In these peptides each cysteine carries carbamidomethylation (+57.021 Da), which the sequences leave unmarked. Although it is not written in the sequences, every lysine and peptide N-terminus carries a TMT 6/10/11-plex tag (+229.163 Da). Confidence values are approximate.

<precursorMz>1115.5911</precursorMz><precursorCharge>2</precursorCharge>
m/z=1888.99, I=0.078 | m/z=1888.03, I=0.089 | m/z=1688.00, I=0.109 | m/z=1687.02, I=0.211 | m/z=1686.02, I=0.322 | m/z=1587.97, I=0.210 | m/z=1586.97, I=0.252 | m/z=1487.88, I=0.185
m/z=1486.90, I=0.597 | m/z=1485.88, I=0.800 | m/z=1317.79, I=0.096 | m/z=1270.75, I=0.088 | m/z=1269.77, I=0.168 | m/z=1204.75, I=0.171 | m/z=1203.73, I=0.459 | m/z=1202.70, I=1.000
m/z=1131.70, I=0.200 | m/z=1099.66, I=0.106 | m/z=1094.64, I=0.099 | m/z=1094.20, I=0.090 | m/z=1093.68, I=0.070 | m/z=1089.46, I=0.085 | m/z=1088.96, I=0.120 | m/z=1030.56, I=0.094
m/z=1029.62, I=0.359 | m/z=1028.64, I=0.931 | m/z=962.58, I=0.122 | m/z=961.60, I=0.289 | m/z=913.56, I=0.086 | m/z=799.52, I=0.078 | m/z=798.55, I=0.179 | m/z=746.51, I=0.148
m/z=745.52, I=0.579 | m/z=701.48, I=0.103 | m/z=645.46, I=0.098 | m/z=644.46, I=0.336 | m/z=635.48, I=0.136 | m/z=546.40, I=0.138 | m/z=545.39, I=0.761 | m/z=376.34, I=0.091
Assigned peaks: 376.34 = y1 +K, 635.48 = y3 +CV, 798.55 = y4 +Y, 961.60 = y5 +Y, 1131.70 = y7 +GI, 1202.70 = y8 +A, 1317.79 = y9 +D, 1485.88 = y11 +PA, 1586.97 = y12 +T, 1686.02 = y13 +V, 1888.03 = y15 +SN[Deamidated], 545.39 = b3 +ISN[Deamidated], 644.46 = b4 +V, 745.52 = b5 +T, 913.56 = b7 +PA, 1028.64 = b8 +D, 1099.66 = b9 +A, 1269.77 = b11 +GI, 546.40 = b3 M+1, 645.46 = b4 M+1, 746.51 = b5 M+1, 799.52 = y4 M+1, 962.58 = y5 M+1, 1029.62 = b8 M+1, 1203.73 = y8 M+1, 1270.75 = b11 M+1, 1486.90 = y11 M+1, 1587.97 = y12 M+1, 1687.02 = y13 M+1, 1888.99 = y15 M+1
Interpretation: ISN[Deamidated]VTPADAGIYYCVK (confidence 98%)
Modified residues: deamidation on N3
Molecular formula: C95[13C]8H162N20[15N]2O30S
Precursor error: -3.6 ppm
Explained intensity: 89%
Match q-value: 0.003
Observed mass: 2229.168 Da

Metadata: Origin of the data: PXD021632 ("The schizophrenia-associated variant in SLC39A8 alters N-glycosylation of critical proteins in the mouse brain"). Conditions of this sample: organism: Mus musculus; material: cerebral cortex; time: adult; extract: N-glycopeptides (HILIC and multi-lectin enrichment, PNGase F deglycosylated); fraction: 11. The protein sample was treated with trypsin for digestion. Spectra were acquired by CID fragmentation; the instrument was Orbitrap Fusion Lumos. MS2 resolution: low (0.5 m/z tolerance).